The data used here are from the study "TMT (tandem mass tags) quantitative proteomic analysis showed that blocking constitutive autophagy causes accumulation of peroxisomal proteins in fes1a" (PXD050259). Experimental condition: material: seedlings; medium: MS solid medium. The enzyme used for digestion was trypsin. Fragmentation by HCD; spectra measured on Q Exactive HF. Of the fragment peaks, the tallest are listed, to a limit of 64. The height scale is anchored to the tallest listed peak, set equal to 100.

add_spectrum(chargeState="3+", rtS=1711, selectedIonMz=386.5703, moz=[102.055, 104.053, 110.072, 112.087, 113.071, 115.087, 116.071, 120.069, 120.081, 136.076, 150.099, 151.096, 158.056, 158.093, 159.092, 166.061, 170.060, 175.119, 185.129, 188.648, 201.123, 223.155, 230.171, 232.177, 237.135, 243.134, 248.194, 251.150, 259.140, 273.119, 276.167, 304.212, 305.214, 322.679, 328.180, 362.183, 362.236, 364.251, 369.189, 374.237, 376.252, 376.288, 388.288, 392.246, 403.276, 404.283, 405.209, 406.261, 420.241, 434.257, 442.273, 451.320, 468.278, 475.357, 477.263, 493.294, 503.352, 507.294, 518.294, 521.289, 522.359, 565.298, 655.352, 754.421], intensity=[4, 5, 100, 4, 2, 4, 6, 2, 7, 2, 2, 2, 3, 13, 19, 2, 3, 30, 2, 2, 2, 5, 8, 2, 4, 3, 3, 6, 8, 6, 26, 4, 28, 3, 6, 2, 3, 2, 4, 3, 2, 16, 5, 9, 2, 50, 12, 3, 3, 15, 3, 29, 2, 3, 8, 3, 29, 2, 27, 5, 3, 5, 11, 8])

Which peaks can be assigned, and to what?
175.119 y1
276.167 y2
405.209 y3
518.294 y4
655.352 y5
328.180 y5 2+
754.421 y6
404.283 b1
503.352 b2
158.093 y1-NH3
259.140 y2-NH3
376.288 a1
475.357 a2
223.155 int(HL-CO)
237.135 int(VH)
243.134 int(LE)
251.150 int(HL)
102.055 imm(E)
110.072 imm(H)
112.087 imm(R-NH3)
305.214 intact tag

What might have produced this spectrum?
(tmtpro)-VVHLETR [0.99]

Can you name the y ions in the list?
y1, y2, y3, y4, y5 and y6.